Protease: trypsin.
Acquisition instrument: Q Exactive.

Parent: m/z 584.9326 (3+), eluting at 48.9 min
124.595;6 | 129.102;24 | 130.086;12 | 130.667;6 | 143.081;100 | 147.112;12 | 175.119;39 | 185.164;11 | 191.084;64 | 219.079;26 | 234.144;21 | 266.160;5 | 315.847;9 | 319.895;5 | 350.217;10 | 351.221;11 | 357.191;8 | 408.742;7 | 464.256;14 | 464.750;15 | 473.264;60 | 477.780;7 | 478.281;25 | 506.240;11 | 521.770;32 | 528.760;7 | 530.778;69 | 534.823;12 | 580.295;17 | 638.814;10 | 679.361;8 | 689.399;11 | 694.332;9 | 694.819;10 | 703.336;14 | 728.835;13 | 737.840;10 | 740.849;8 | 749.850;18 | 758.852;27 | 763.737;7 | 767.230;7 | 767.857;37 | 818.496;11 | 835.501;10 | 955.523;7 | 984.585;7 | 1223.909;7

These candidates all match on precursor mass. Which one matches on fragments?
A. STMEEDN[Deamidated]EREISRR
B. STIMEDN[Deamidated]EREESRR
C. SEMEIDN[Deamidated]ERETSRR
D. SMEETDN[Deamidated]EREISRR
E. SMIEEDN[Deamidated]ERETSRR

Answer: D
How many b and y ions match? 4 for A, 1 for B, 3 for C, 8 for D and 3 for E.

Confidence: 99%
Explained peaks: y1 175.119 | a2 191.084 | b2 219.079 | y6++ 408.742 | y7-H2O++ 464.256 | y7-NH3++ 464.750 | y7++ 473.264 | y8-H2O++ 521.770 | y8++ 530.778 | y10++ 638.814 | y11-H2O++ 694.332 | y11-NH3++ 694.819 | y11++ 703.336 | y12-H2O++ 758.852 | y12++ 767.857